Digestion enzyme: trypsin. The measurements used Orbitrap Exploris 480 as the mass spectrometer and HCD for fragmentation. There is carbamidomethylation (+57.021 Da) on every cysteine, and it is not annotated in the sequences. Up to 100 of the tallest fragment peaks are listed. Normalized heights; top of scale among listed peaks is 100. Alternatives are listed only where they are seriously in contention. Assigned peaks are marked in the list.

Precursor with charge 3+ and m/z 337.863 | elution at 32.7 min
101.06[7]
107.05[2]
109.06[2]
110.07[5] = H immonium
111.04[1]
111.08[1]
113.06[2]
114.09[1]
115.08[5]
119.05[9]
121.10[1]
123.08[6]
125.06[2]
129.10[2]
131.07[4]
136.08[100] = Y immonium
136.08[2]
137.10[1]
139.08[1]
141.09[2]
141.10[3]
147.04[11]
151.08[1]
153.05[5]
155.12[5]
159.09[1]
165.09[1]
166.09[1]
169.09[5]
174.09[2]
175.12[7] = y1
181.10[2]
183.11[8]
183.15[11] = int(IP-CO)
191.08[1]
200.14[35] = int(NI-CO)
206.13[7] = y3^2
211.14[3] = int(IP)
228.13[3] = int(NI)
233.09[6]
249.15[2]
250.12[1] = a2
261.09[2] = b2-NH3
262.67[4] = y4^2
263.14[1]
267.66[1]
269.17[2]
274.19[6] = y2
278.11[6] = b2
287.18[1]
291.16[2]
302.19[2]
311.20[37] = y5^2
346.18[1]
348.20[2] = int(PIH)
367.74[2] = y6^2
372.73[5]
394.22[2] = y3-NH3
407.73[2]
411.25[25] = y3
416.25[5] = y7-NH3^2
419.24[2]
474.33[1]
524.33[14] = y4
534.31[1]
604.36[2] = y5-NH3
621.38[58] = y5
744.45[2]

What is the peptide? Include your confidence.
YNIPIHVR (confident, 99%)